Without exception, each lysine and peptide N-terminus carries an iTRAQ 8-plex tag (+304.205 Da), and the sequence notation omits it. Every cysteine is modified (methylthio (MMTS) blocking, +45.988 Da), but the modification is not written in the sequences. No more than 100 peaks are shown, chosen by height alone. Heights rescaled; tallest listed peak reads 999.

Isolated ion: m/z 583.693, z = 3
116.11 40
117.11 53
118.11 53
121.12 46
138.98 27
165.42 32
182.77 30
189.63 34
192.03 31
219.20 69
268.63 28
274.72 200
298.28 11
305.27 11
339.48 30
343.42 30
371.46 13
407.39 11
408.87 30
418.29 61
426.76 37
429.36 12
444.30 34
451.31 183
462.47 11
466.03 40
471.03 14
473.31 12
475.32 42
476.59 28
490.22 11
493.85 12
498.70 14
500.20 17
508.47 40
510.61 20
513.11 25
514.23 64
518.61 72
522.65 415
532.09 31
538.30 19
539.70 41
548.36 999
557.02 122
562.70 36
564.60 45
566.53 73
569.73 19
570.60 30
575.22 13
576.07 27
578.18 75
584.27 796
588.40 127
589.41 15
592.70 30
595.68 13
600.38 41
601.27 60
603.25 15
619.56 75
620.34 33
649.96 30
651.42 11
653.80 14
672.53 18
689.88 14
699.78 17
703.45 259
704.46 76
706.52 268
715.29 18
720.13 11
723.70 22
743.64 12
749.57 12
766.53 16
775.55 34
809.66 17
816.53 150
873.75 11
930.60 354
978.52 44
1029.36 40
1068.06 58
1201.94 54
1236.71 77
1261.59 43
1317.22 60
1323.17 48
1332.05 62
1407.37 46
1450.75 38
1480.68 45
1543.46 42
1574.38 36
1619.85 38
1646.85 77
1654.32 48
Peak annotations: 451.31 is y1 +K | 548.36 is y2 +P | 274.72 is y2++ | 619.56 is y3 +A | 706.52 is y4 +S | 475.32 is b2 +GL | 588.40 is b3 +I | 703.45 is b4 +D | 816.53 is b5 +L | 408.87 is b5++ | 930.60 is b6 +N | 466.03 is b6++ | 522.65 is b7++ +I | 649.96 is b10++ +SAP | 557.02 is b8-H2O++ | 589.41 is b3 isotope | 704.46 is b4 isotope
What it could be:
#1 GLIDLNISAPK (high)
PTMs: only the fixed ones
Chemical formula: C65[13C]14H137N19[15N]2O22
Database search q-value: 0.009

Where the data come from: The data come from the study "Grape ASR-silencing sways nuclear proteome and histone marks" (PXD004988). This one is from Vitis vinifera. The sample: strain: 41B embryogenic cell line; material: nuclei of embryogenic suspension cells; medium: half-strength MS medium with glycerol, maltose and naphthoxyacetic acid; extract: NaCl fraction (nucleosolic proteins); itraq mix: wild type (4 channels) and VvMSA-RNAi (4 channels). The proteins were cleaved with trypsin. Instrument of acquisition: LTQ Orbitrap Velos. Fragment m/z values are accurate only to about 0.5.